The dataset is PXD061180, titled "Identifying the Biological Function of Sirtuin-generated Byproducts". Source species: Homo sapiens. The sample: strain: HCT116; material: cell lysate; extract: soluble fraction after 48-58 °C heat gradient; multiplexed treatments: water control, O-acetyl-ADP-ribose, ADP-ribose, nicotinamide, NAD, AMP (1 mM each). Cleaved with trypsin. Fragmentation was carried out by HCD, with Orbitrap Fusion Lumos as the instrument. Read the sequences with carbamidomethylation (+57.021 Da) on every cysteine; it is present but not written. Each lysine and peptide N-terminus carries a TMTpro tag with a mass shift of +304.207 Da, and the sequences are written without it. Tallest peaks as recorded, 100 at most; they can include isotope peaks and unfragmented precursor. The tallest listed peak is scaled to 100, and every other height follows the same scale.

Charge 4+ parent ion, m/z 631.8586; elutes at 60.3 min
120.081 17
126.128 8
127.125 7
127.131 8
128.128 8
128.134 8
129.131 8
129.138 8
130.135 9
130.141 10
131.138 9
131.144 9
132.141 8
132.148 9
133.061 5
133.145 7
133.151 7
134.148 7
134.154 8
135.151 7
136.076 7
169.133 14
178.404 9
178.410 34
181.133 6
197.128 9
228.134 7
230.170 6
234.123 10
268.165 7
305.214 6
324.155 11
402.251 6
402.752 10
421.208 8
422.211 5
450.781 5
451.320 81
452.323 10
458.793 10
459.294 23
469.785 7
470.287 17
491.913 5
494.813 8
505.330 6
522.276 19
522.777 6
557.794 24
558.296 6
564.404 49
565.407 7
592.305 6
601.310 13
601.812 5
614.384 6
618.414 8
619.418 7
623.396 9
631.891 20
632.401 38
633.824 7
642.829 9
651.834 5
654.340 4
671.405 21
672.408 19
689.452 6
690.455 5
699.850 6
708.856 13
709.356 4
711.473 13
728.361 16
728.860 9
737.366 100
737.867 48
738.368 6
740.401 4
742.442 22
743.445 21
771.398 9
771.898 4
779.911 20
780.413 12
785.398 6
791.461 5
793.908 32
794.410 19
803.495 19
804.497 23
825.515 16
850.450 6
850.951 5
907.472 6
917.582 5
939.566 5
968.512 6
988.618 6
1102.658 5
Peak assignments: 451.320 y(1), 564.404 y(2), 711.473 y(3), 825.515 y(4), 791.461 b(5), 522.276 b(7)++, 557.794 b(8)++, 601.310 b(9)++, 651.834 b(10)++, 708.856 b(11)++, 737.366 b(12)++, 793.908 b(13)++, 850.450 b(14)++, 907.472 b(15)++, 592.305 b(9)-H2O++, 642.829 b(10)-H2O++, 699.850 b(11)-H2O++, 728.361 b(12)-H2O++, 785.398 b(13)-NH3++, 228.134 internal-QV, 120.081 imm F, 305.214 tag ion, 126.128 reporter ion, 127.125 reporter ion, 127.131 reporter ion, 128.128 reporter ion, 128.134 reporter ion, 129.131 reporter ion, 129.138 reporter ion, 130.135 reporter ion, 130.141 reporter ion, 131.138 reporter ion, 131.144 reporter ion, 132.141 reporter ion, 132.148 reporter ion, 133.145 reporter ion, 133.151 reporter ion, 134.148 reporter ion, 134.154 reporter ion, 135.151 reporter ion, 452.323 y(1) M+1, 522.777 b(7)++ M+1, 558.296 b(8)++ M+1, 565.407 y(2) M+1, 601.812 b(9)++ M+1, 709.356 b(11)++ M+1, 728.860 b(12)-H2O++ M+1, 737.867 b(12)++ M+1, 738.368 b(12)++ M+2, 794.410 b(13)++ M+1, 850.951 b(14)++ M+1
Candidates, best first:
1. AQVTSHDASTNGLINFIK (99%)
Mods: only the fixed ones | Chemical formula: C99[13C]14H184N26[15N]4O34 | Calculated monoisotopic mass: 2523.3942 Da | Bond coverage: 12 of 17 | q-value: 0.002 | Source protein: Glucose-6-phosphate isomerase (GPI, P06744) | Measured neutral mass: 2523.405 Da | Cleavage: one end was not made by the enzyme | Order not fixed by the main ion series: A1-S5, H6-D7